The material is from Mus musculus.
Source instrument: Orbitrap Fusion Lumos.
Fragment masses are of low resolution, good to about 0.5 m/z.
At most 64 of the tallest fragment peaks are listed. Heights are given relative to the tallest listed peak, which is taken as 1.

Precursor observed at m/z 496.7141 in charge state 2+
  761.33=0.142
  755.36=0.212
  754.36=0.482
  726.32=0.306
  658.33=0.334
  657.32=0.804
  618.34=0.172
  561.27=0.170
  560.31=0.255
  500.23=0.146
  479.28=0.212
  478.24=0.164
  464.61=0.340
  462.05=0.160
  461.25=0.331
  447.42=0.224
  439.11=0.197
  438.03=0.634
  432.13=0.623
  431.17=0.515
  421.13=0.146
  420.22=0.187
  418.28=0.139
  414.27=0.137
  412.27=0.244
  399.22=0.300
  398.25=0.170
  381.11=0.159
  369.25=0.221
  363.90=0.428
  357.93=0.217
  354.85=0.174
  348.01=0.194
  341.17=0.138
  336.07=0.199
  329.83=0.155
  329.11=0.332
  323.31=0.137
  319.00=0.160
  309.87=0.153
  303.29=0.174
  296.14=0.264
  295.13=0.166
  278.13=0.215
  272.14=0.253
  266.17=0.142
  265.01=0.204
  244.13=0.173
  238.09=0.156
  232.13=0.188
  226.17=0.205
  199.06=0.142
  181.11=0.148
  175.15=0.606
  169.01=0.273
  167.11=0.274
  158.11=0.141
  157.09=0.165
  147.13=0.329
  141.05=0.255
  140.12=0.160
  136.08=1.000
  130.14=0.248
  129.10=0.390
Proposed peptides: {"APS[Phospho]PEQQR": 0.99}
Formula: C37H62N13O17P; Calculated monoisotopic mass: 991.4124 Da; Mass error: +1.2 ppm; Matched intensity: 31%; Protein's organism: Mus musculus; Observed mass: 991.414 Da
Marked peaks:
  761.33=0.142 (?)
  755.36=0.212 (?)
  754.36=0.482 (?)
  726.32=0.306 (y6-98)
  658.33=0.334 (y5 isotope)
  657.32=0.804 (y5)
  618.34=0.172 (?)
  561.27=0.170 (?)
  560.31=0.255 (y4)
  500.23=0.146 (?)
  479.28=0.212 (?)
  478.24=0.164 (?)
  464.61=0.340 (?)
  462.05=0.160 (?)
  461.25=0.331 (y7^2)
  447.42=0.224 (?)
  439.11=0.197 (?)
  438.03=0.634 (?)
  432.13=0.623 (?)
  431.17=0.515 (y3)
  421.13=0.146 (?)
  420.22=0.187 (?)
  418.28=0.139 (?)
  414.27=0.137 (?)
  412.27=0.244 (?)
  399.22=0.300 (?)
  398.25=0.170 (?)
  381.11=0.159 (?)
  369.25=0.221 (?)
  363.90=0.428 (y6-98^2)
  357.93=0.217 (?)
  354.85=0.174 (?)
  348.01=0.194 (?)
  341.17=0.138 (?)
  336.07=0.199 (b3)
  329.83=0.155 (?)
  329.11=0.332 (y5^2)
  323.31=0.137 (?)
  319.00=0.160 (?)
  309.87=0.153 (?)
  303.29=0.174 (y2)
  296.14=0.264 (?)
  295.13=0.166 (?)
  278.13=0.215 (?)
  272.14=0.253 (?)
  266.17=0.142 (?)
  265.01=0.204 (?)
  244.13=0.173 (?)
  238.09=0.156 (b3-98)
  232.13=0.188 (?)
  226.17=0.205 (?)
  199.06=0.142 (?)
  181.11=0.148 (?)
  175.15=0.606 (y1)
  169.01=0.273 (b2)
  167.11=0.274 (?)
  158.11=0.141 (?)
  157.09=0.165 (y1-18)
  147.13=0.329 (?)
  141.05=0.255 (a2)
  140.12=0.160 (?)
  136.08=1.000 (?)
  130.14=0.248 (?)
  129.10=0.390 (?)